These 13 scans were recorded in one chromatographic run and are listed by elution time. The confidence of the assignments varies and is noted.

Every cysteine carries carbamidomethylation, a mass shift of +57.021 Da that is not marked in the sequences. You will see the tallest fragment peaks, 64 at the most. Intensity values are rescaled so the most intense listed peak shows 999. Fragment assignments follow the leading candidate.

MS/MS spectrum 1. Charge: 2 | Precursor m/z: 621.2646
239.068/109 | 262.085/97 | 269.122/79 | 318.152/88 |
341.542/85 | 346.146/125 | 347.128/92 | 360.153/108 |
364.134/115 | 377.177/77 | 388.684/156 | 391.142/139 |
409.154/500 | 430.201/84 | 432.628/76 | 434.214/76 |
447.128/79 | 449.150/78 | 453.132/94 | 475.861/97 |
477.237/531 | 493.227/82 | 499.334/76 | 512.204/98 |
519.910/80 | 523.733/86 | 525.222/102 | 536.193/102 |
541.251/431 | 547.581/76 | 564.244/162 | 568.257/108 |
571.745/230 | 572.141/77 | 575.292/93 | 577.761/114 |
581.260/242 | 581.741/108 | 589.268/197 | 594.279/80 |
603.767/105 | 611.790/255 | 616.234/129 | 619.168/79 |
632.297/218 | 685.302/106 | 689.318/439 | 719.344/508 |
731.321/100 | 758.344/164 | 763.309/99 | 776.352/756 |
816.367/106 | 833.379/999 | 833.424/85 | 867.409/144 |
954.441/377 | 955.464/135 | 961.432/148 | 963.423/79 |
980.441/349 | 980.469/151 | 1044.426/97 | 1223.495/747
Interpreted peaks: 632.297 -> y6; 689.318 -> y7; 776.352 -> y8; 388.684 -> y8^2+; 833.379 -> y9; 980.441 -> y10; 262.085 -> b2; 409.154 -> b3; 758.344 -> y8-H2O; 963.423 -> y10-NH3; 391.142 -> b3-H2O; 449.150 -> b4-NH3; 589.268 -> p-CH4SO^2+
Proposed peptide: M[+15.9949]NFGSGGNQDAK
Match confidence: probable
Other contenders: nothing close

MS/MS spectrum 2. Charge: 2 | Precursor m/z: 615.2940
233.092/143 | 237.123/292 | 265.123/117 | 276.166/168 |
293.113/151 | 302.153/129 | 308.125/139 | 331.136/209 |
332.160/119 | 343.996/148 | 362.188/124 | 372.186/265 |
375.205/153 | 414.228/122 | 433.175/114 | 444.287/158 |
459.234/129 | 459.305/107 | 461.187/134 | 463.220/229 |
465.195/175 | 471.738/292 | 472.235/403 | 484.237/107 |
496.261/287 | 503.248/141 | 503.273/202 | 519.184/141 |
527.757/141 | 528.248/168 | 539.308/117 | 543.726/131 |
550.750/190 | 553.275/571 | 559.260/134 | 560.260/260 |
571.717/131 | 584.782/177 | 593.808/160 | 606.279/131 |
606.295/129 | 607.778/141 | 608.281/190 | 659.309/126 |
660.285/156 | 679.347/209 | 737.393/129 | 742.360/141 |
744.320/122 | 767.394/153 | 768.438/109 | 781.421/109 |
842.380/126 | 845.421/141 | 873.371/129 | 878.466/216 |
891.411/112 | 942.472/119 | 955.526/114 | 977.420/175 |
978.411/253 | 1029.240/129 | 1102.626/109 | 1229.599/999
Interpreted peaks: 276.166 -> y2; 560.260 -> y4; 845.421 -> y6; 942.472 -> y7; 471.738 -> y7^2+; 528.248 -> b9^2+; 781.421 -> y6-CH4SO; 878.466 -> y7-CH4SO; 463.220 -> y7-NH3^2+; 527.757 -> y8-NH3^2+; 606.279 -> p-H2O^2+
Proposed peptide: TGEPWVM[+15.9949]HTR
Match confidence: probable
Other contenders: nothing close

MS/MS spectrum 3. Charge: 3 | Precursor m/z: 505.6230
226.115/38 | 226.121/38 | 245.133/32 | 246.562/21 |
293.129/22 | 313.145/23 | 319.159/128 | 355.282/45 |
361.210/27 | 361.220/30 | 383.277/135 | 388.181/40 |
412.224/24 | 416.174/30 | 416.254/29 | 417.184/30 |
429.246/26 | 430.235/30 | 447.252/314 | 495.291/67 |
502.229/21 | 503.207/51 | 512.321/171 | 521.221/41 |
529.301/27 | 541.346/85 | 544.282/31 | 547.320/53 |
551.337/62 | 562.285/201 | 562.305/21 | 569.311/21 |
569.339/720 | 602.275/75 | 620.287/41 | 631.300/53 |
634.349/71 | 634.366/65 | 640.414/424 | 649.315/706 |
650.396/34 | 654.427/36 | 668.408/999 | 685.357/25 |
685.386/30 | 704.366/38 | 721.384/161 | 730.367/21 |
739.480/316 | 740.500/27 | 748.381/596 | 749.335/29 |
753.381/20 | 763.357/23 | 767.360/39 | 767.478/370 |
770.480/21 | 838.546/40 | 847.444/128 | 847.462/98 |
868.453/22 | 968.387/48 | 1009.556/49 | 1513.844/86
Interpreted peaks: 319.159 -> y3; 447.252 -> y4; 562.285 -> y5; 649.315 -> y6; 748.381 -> y7; 847.444 -> y8; 383.277 -> b3; 512.321 -> b4; 569.339 -> b5; 668.408 -> b6; 767.478 -> b7; 429.246 -> y4-H2O; 430.235 -> y4-NH3; 631.300 -> y6-H2O; 730.367 -> y7-H2O; 495.291 -> b4-NH3; 551.337 -> b5-H2O; 650.396 -> b6-H2O; 355.282 -> a3; 541.346 -> a5; 640.414 -> a6; 739.480 -> a7; 388.181 -> SDKG internal; 416.174 -> DKGD internal
Proposed peptide: RILEGVVVSDKGDK
Match confidence: confident
Other contenders: nothing close

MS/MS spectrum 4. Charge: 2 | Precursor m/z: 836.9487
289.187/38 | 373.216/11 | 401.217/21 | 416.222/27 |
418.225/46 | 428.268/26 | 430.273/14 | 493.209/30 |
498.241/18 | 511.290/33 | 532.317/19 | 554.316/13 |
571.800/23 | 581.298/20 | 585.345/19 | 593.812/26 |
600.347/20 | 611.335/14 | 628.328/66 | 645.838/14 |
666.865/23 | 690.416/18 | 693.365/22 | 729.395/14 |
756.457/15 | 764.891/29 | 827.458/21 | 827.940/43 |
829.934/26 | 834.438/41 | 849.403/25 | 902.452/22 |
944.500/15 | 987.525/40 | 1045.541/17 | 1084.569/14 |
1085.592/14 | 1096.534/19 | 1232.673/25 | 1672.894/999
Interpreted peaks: 289.187 -> y3; 418.225 -> y4; 944.500 -> y9; 1045.541 -> y10; 401.217 -> b5; 729.395 -> b8; 571.800 -> b12^2+; 628.328 -> b13^2+; 498.241 -> b6-NH3; 373.216 -> a5; 827.940 -> p-H2O^2+
Proposed peptide: KGSAGNLTGDQLLEAAK
Match confidence: probable
Other contenders: nothing close

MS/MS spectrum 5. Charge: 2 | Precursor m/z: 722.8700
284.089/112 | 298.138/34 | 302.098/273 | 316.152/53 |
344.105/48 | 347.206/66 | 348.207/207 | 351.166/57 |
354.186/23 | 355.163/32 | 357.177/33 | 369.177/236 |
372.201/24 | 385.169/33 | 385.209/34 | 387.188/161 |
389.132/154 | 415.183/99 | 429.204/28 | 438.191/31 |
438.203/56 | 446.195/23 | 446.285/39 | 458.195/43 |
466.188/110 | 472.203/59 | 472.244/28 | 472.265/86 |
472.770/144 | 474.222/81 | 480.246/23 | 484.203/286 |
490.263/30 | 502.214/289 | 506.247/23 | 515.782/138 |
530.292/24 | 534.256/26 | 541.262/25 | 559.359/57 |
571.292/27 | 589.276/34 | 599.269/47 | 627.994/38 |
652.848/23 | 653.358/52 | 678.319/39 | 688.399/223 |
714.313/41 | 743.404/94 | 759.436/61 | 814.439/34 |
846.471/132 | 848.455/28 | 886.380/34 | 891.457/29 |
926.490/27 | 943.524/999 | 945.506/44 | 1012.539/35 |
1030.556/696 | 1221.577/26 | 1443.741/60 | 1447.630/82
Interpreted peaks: 347.206 -> y3; 559.359 -> y5; 688.399 -> y6; 759.436 -> y7; 846.471 -> y8; 943.524 -> y9; 472.265 -> y9^2+; 1030.556 -> y10; 515.782 -> y10^2+; 302.098 -> b3; 415.183 -> b4; 502.214 -> b5; 599.269 -> b6; 886.380 -> b9; 926.490 -> y9-NH3; 1012.539 -> y10-H2O; 284.089 -> b3-H2O; 484.203 -> b5-H2O; 387.188 -> a4; 474.222 -> a5; 298.138 -> DIS-H2O internal; 316.152 -> DIS internal; 385.209 -> ISPS internal
Proposed peptide: EGDISPSAELVATR
Match confidence: confident
Other contenders: nothing close

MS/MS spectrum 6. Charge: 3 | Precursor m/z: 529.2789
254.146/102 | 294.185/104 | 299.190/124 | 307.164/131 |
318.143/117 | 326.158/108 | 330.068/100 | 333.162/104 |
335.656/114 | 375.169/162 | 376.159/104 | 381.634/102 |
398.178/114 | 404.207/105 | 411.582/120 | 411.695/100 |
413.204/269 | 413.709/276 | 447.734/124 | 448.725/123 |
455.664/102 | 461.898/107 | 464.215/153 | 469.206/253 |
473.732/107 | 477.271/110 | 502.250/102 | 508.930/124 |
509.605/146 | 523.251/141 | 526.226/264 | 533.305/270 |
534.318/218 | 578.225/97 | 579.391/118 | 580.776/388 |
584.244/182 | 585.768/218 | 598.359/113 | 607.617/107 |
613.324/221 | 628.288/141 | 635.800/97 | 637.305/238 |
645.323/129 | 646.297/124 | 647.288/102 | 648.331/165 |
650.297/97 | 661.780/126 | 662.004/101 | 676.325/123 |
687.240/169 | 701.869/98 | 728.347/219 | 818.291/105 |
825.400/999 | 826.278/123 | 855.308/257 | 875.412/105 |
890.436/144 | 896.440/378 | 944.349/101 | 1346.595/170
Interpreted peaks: 613.324 -> y5; 307.164 -> y5^2+; 728.347 -> y6; 825.400 -> y7; 413.204 -> y7^2+; 896.440 -> y8; 448.725 -> y8^2+; 580.776 -> y10^2+; 635.800 -> y11-H2O^2+; 464.215 -> QTYA internal; 413.709 -> y7^2+ 13C
Proposed peptide: ALLQTYAPDHAVMR
Match confidence: probable
Other contenders: nothing close

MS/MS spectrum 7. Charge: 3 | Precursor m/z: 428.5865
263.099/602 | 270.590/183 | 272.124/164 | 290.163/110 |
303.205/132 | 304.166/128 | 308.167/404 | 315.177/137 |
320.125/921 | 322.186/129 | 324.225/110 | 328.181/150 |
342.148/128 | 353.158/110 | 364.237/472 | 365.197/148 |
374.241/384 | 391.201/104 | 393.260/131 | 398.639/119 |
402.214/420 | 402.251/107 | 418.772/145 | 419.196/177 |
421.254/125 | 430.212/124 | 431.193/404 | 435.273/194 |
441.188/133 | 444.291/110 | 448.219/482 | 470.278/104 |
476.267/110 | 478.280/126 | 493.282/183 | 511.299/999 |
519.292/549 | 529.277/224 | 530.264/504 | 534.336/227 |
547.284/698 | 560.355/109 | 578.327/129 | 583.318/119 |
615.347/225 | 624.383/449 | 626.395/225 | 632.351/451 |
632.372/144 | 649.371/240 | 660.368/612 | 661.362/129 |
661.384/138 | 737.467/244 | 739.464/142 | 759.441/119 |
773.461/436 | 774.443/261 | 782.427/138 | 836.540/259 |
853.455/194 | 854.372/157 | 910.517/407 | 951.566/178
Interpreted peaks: 303.205 -> y3; 374.241 -> y4; 511.299 -> y5; 624.383 -> y6; 737.467 -> y7; 836.540 -> y8; 418.772 -> y8^2+; 951.566 -> y9; 578.327 -> y11^2+; 448.219 -> b4; 547.284 -> b5; 660.368 -> b6; 773.461 -> b7; 910.517 -> b8; 315.177 -> b3-H2O; 430.212 -> b4-H2O; 431.193 -> b4-NH3; 529.277 -> b5-H2O; 530.264 -> b5-NH3; 519.292 -> a5; 320.125 -> GFD internal; 322.186 -> IHA internal; 364.237 -> LIH internal; 419.196 -> GFDV internal; 421.254 -> IHAV internal; 435.273 -> LIHA internal
Proposed peptide: KGFDVLIHAVGK
Match confidence: confident
Other contenders: nothing close

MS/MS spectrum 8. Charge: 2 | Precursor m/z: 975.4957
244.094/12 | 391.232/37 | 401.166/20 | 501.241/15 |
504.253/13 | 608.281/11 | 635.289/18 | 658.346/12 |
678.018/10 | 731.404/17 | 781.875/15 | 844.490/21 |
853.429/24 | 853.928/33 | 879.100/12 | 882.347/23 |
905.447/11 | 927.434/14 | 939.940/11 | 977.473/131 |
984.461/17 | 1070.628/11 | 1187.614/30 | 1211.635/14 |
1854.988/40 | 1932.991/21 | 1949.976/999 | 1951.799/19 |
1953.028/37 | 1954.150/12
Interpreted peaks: 731.404 -> y7; 844.490 -> y8; 1187.614 -> y11; 658.346 -> y12^2+; 853.429 -> y16^2+; 635.289 -> b6; 1949.976 -> p; 853.928 -> y16^2+ 13C
Proposed peptide: MLFAGDKPMDLTNNAALK
Match confidence: probable
Other contenders: nothing close

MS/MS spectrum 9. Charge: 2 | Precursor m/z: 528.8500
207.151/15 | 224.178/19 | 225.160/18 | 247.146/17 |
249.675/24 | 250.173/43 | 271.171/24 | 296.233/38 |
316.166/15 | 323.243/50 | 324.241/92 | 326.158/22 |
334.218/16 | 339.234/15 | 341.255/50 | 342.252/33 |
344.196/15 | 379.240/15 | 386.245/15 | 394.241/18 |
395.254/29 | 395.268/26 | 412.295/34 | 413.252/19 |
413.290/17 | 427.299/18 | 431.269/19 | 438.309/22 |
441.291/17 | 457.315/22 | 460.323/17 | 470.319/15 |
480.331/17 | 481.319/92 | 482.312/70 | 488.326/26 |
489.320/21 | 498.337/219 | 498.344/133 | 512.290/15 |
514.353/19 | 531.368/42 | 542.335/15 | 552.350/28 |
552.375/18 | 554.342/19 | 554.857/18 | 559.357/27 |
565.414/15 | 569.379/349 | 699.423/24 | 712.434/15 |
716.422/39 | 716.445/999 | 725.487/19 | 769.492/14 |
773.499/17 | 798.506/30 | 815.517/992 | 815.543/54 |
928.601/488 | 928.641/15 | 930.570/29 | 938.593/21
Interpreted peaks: 498.337 -> y4; 249.675 -> y4^2+; 569.379 -> y5; 716.445 -> y6; 815.517 -> y7; 928.601 -> y8; 341.255 -> b3; 488.326 -> b4; 559.357 -> b5; 769.492 -> b7; 480.331 -> y4-H2O; 481.319 -> y4-NH3; 552.350 -> y5-NH3; 699.423 -> y6-NH3; 224.178 -> b2-H2O; 225.160 -> b2-NH3; 323.243 -> b3-H2O; 470.319 -> b4-H2O; 542.335 -> b5-NH3; 531.368 -> a5; 247.146 -> VF internal; 316.166 -> FAP internal; 395.268 -> APIL internal; 431.269 -> LVFA internal
Proposed peptide: KLVFAPILR
Match confidence: confident
Other contenders: nothing close

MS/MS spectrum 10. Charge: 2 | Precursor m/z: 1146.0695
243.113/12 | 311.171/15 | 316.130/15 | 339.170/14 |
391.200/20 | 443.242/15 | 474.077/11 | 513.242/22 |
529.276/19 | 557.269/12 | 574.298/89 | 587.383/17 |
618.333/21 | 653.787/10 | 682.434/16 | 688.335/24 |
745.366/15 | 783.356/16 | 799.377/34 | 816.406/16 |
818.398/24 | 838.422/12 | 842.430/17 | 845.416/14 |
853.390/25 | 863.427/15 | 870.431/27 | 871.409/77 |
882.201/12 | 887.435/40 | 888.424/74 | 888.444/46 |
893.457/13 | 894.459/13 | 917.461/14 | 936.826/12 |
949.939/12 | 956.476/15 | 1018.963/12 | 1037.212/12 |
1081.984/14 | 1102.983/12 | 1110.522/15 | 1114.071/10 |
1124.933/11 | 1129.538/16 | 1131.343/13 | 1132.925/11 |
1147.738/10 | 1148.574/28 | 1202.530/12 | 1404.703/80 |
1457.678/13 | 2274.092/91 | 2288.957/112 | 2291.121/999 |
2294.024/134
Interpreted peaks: 391.200 -> y3; 618.333 -> y5; 893.457 -> y8; 1404.703 -> y15; 243.113 -> b3; 574.298 -> b6; 688.335 -> b7; 745.366 -> b8; 816.406 -> b9; 887.435 -> b10; 557.269 -> b6-NH3; 799.377 -> b9-NH3; 1114.071 -> p-CH4SO^2+; 2291.121 -> p; 888.444 -> b10 13C; 894.459 -> y8 13C
Proposed peptide: GANAFLNGAAPGGSGVGGAFNLM[+15.9949]PK
Match confidence: probable
Other contenders: nothing close

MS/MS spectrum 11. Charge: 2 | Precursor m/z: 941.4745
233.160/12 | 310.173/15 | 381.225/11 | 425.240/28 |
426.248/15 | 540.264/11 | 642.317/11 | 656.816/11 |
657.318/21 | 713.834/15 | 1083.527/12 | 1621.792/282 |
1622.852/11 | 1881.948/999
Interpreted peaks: 310.173 -> y2; 1621.792 -> y14; 1881.948 -> p; 425.240 -> PVLD internal; 540.264 -> PVLDD internal
Proposed peptide: FIPVLDDGRLDMEAYK
Match confidence: possible
Other contenders: nothing close

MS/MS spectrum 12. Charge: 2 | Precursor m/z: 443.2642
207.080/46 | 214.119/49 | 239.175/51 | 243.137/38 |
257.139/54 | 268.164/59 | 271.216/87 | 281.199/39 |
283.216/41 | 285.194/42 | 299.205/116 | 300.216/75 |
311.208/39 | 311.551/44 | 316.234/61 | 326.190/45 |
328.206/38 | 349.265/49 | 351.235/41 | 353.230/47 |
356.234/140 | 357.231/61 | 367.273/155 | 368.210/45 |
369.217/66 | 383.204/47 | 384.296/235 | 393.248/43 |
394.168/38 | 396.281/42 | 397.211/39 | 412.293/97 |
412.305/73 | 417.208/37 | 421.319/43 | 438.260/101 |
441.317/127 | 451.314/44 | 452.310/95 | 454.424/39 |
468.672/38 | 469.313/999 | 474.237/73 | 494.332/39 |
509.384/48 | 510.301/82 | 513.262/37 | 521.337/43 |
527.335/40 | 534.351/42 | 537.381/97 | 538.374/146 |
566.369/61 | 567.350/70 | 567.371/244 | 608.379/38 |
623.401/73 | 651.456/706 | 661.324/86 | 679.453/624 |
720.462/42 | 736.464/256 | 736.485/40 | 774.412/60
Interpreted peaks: 207.080 -> y2; 474.237 -> y5; 299.205 -> b3; 412.293 -> b4; 469.313 -> b5; 566.369 -> b6; 679.453 -> b7; 736.464 -> b8; 281.199 -> b3-H2O; 271.216 -> a3; 384.296 -> a4; 441.317 -> a5; 538.374 -> a6; 651.456 -> a7; 268.164 -> LGP internal
Proposed peptide: KGLLGPLGM
Match confidence: confident
Other contenders: nothing close

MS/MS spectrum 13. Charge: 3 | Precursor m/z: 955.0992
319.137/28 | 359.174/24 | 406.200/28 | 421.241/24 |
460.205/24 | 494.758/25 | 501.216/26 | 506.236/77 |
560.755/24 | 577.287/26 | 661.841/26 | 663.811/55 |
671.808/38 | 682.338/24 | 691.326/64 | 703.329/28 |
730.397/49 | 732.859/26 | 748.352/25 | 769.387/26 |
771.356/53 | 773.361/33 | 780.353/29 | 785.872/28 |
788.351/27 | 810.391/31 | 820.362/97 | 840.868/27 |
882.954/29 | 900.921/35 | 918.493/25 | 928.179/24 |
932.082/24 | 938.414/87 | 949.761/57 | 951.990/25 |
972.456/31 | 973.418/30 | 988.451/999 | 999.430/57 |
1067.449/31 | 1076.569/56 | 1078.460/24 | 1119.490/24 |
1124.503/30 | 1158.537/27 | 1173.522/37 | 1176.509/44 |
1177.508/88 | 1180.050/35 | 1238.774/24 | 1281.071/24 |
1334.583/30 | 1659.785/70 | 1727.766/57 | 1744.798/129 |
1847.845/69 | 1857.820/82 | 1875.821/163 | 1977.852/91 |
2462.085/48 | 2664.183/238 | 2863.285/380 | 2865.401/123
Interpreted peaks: 506.236 -> y4; 577.287 -> y5; 691.326 -> y6; 820.362 -> y7; 988.451 -> y9; 1119.490 -> y10; 1176.509 -> y11; 1067.449 -> y19^2+; 1173.522 -> y21^2+; 2664.183 -> y24; 730.397 -> b7; 1744.798 -> b16; 1875.821 -> b17; 938.414 -> b17^2+; 501.216 -> b5-NH3; 1727.766 -> b16-NH3; 1857.820 -> b17-H2O; 1078.460 -> b20-NH3^2+; 1847.845 -> a17; 2863.285 -> p; 319.137 -> GFN internal
Proposed peptide: AQGFNVLHPM[+15.9949]GWDAFGMPAENAAMER
Match confidence: probable
Other contenders: nothing close

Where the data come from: Organism of origin: Caulobacter vibrioides NA1000. Sample details: strain: NA1000; material: whole cells. Proteolysis: trypsin. The instrument in this experiment was timsTOF Pro.